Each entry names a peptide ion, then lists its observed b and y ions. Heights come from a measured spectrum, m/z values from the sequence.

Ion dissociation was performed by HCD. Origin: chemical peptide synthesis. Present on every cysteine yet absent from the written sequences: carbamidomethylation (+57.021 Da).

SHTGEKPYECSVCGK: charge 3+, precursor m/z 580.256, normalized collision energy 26
147.113 <4> y1 | 204.134 <5> y2 | 225.098 <63> b2 | 326.146 <13> b3 | 364.165 <5> y3 | 369.182 <2> b7++ | 450.714 <5> b8++ | 515.235 <6> b9++ | 550.231 <12> y9++ | 614.278 <4> y10++
640.305 <6> b6 | 688.301 <6> b12++ | 707.310 <39> y12++ | 710.296 <8> y6 | 757.834 <100> y13++ | 839.339 <4> y7 | 1002.402 <3> y8 | 1099.455 <10> y9

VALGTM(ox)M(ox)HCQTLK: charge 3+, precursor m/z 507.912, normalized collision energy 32
147.113 <41> y1 | 171.113 <91> b2 | 260.197 <19> y2 | 284.197 <3> b3 | 341.218 <4> b4 | 361.245 <15> y3 | 467.218 <7> y7++ | 489.303 <8> y4 | 540.735 <14> y8++ | 591.259 <25> y9++
619.770 <91> y10++ | 649.334 <23> y5 | 676.312 <100> y11++ | 688.312 <6> b12++ | 711.831 <54> y12++ | 786.393 <24> y6 | 933.428 <12> y7 | 1238.533 <4> y10

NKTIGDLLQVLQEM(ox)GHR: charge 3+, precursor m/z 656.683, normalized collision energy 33
175.119 <39> y1 | 243.145 <48> b2 | 312.178 <9> y2 | 344.193 <23> b3 | 369.199 <22> y3 | 371.708 <7> b7++ | 428.250 <12> b8++ | 443.714 <23> y7++ | 457.277 <10> b4 | 492.280 <13> b9++
493.248 <5> y8++ | 514.298 <2> b5 | 516.235 <24> y4 | 557.277 <8> y9++ | 613.819 <3> y10++ | 629.325 <29> b6 | 645.277 <52> y5 | 670.361 <6> y11++ | 742.409 <73> b7 | 773.336 <94> y6
812.927 <11> y14++ | 855.493 <34> b8 | 863.451 <18> y15++ | 886.420 <100> y7 | 983.552 <35> b9 | 985.488 <51> y8 | 1082.620 <11> b10 | 1113.547 <36> y9 | 1226.631 <8> y10

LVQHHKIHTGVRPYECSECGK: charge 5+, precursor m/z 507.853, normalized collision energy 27
147.113 <11> y1 | 204.134 <9> y2 | 213.160 <34> b2 | 364.165 <73> y3 | 370.639 <13> y6++ | 493.208 <35> y4 | 497.291 <18> b8++ | 514.894 <14> y13+++ | 556.314 <15> b14+++ | 580.240 <52> y5
598.275 <15> y15+++ | 599.329 <100> b15+++ | 640.973 <13> y16+++ | 652.672 <40> b16+++ | 681.683 <17> b17+++ | 686.660 <18> y17+++ | 721.314 <35> y12++ | 732.346 <25> y18+++ | 740.270 <15> y6 | 771.837 <24> y13++

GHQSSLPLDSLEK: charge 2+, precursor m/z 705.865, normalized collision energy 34
147.113 <23> y1 | 195.088 <100> b2 | 276.155 <11> y2 | 323.146 <25> b3 | 354.177 <5> b7++ | 389.239 <7> y3 | 410.178 <6> b4 | 476.271 <21> y4 | 591.298 <10> y5 | 610.294 <14> b6
677.354 <3> y12++ | 704.383 <3> y6 | 801.435 <44> y7 | 820.431 <3> b8 | 914.519 <8> y8 | 935.458 <5> b9 | 1001.551 <9> y9 | 1022.490 <4> b10 | 1088.583 <19> y10 | 1216.642 <6> y11

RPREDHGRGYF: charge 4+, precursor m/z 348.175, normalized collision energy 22
166.086 <30> y1 | 205.635 <1> b3++ | 264.468 <13> b6+++ | 270.156 <2> b4++ | 327.670 <22> b5++ | 329.150 <1> y2 | 335.509 <4> b8+++ | 354.516 <26> b9+++ | 368.680 <3> y6++ | 396.199 <2> b6++
408.871 <100> b10+++ | 411.863 <1> y10+++ | 426.193 <1> y7++ | 531.271 <1> b9++ | 542.272 <1> y4 | 599.294 <15> y5 | 617.292 <2> y10++ | 736.353 <1> y6

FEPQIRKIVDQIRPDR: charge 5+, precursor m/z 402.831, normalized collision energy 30
175.119 <28> y1 | 194.103 <1> y3++ | 277.118 <14> b2 | 290.146 <1> y2 | 328.696 <3> y5++ | 371.212 <1> y9+++ | 386.211 <1> b6++ | 387.199 <7> y3 | 392.725 <34> y6++ | 413.910 <1> y10+++
450.238 <16> y7++ | 465.944 <13> y11+++ | 499.773 <30> y8++ | 503.639 <54> y12+++ | 546.325 <100> y13+++ | 556.315 <12> y9++ | 578.676 <4> y14+++ | 620.362 <4> y10++

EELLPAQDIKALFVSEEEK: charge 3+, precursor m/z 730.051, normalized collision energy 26
147.113 <1> y1 | 259.092 <8> b2 | 276.155 <1> y2 | 372.177 <11> b3 | 485.261 <3> b4 | 569.311 <4> b10++ | 590.316 <1> y10++ | 621.273 <3> y5 | 646.858 <1> y11++ | 653.350 <1> b6
720.341 <2> y6 | 768.401 <2> y13++ | 803.920 <3> y14++ | 852.446 <100> y15++ | 867.409 <5> y7 | 908.988 <10> y16++ | 965.530 <11> y17++ | 980.494 <1> y8 | 1009.520 <1> b9 | 1030.052 <1> y18++
1051.531 <2> y9 | 1179.626 <1> y10

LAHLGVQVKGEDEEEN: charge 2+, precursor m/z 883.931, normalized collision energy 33
133.061 <9> y1 | 185.128 <1> b2 | 262.103 <4> y2 | 322.187 <100> b3 | 435.271 <20> b4 | 492.293 <13> b5 | 566.827 <4> b11++ | 591.361 <16> b6 | 624.341 <7> b12++ | 688.862 <2> b13++
719.420 <17> b7 | 753.383 <5> b14++ | 791.871 <8> y14++ | 817.905 <6> b15++ | 818.488 <17> b8 | 821.280 <3> y7 | 946.583 <4> b9 | 949.375 <12> y8 | 1003.605 <2> b10 | 1048.443 <7> y9
1132.647 <4> b11 | 1176.501 <3> y10 | 1247.674 <4> b12 | 1275.570 <2> y11 | 1332.591 <16> y12 | 1376.717 <3> b13 | 1445.675 <6> y13 | 1505.759 <2> b14

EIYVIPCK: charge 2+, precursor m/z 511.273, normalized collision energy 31
147.113 <2> y1 | 243.134 <9> b2 | 259.144 <1> y4++ | 307.143 <11> y2 | 390.210 <1> y6++ | 404.196 <100> y3 | 406.197 <4> b3 | 505.266 <1> b4 | 517.280 <33> y4 | 616.349 <10> y5
779.412 <15> y6 | 892.496 <1> y7

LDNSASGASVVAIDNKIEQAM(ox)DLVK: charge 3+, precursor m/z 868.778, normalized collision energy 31
147.113 <17> y1 | 229.118 <57> b2 | 246.181 <14> y2 | 343.161 <30> b3 | 359.265 <15> y3 | 474.292 <8> y4 | 501.230 <12> b5 | 588.262 <4> b6 | 621.328 <8> y5 | 652.848 <10> y11++
692.365 <13> y6 | 710.361 <11> y12++ | 716.321 <4> b8 | 766.903 <12> y13++ | 802.422 <25> y14++ | 820.423 <16> y7 | 851.956 <30> y15++ | 901.490 <17> y16++ | 945.006 <40> y17++ | 949.466 <24> y8
980.525 <21> y18++ | 1009.035 <50> y19++ | 1052.551 <100> y20++ | 1062.550 <23> y9 | 1088.070 <47> y21++ | 1131.586 <25> y22++ | 1188.607 <17> y23++ | 1190.645 <6> y10 | 1246.121 <10> y24++ | 1304.688 <15> y11
1419.715 <19> y12 | 1532.799 <9> y13 | 1603.836 <15> y14 | 1702.904 <8> y15

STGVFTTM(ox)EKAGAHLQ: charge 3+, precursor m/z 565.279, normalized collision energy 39
147.076 <100> y1 | 189.087 <97> b2 | 246.108 <59> b3 | 260.160 <49> y2 | 345.177 <15> b4 | 397.219 <48> y3 | 468.257 <9> y4 | 492.245 <8> b5 | 500.748 <14> y9++ | 525.278 <32> y5
551.271 <22> y10++ | 593.293 <10> b6 | 596.315 <47> y6 | 601.795 <19> y11++ | 675.330 <14> y12++ | 724.410 <36> y7 | 853.453 <26> y8 | 1000.488 <13> y9 | 1101.536 <13> y10 | 1202.583 <7> y11

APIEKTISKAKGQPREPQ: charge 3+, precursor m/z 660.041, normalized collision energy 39
147.076 <57> y1 | 169.097 <58> b2 | 244.129 <100> y2 | 282.181 <8> b3 | 411.224 <12> b4 | 470.254 <7> y8++ | 613.336 <11> y11++ | 626.326 <58> y5 | 720.402 <10> y13++ | 754.384 <9> y6
811.406 <86> y7 | 848.971 <10> y15++ | 905.513 <5> y16++ | 939.501 <32> y8 | 1010.538 <44> y9 | 1138.633 <17> y10 | 1225.665 <32> y11

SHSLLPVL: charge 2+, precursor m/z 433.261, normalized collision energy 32
132.102 <44> y1 | 225.098 <20> b2 | 231.170 <3> y2 | 312.130 <15> b3 | 318.179 <6> b6++ | 328.223 <4> y3 | 425.214 <40> b4 | 538.298 <100> b5 | 635.351 <7> b6 | 734.420 <3> b7